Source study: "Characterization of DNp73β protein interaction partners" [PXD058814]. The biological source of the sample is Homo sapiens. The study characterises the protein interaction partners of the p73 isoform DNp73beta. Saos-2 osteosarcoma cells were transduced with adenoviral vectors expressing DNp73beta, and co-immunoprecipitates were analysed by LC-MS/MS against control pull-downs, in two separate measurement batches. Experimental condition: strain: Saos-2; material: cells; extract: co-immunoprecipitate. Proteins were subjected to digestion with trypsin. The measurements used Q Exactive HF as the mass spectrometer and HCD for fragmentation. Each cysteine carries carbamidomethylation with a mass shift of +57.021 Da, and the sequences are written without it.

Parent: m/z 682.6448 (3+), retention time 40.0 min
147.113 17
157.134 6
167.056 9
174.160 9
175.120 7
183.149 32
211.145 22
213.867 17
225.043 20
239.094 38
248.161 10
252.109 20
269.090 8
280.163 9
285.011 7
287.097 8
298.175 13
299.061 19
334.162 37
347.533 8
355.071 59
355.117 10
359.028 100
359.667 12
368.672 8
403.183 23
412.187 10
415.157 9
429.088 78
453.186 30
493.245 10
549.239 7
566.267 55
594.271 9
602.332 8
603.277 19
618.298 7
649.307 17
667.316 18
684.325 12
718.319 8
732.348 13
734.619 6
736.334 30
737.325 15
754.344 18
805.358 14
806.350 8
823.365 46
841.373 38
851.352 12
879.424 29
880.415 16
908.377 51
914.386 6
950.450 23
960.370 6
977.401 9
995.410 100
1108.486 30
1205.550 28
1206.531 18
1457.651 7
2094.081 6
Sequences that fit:
#1 HNSNITSSPLSGDENNMTK	almost certain
Modified residues: none | Elemental formula: C81H132N26O34S | Precursor error: +0.3 ppm | Bonds covered: 14 of 18 | Source protein: Rho GTPase-activating protein 11A (ARHGAP11A, Q6P4F7) | Species: Homo sapiens
Ions assigned:
y9	995.410
b5	566.267
y8	908.377
b8-H2O	823.365
b8	841.373
b6(2+)	334.162
int. PL-CO	183.149
b4	453.186
y10	1108.486
y6	736.334
y11	1205.550
int. PL	211.145
b2	252.109
y11(2+)	603.277
b7	754.344
b6	667.316
b6-H2O	649.307
y1	147.113
b7-NH3	737.325
int. SPL	298.175
y6-H2O(2+)	359.667
y7	851.352
b8-H2O(2+)	412.187
y2	248.161
y4	493.245
y9-H2O	977.401
y11-H2O(2+)	594.271
int. SPL-H2O	280.163
y6(2+)	368.672
y6-H2O	718.319
b5-NH3	549.239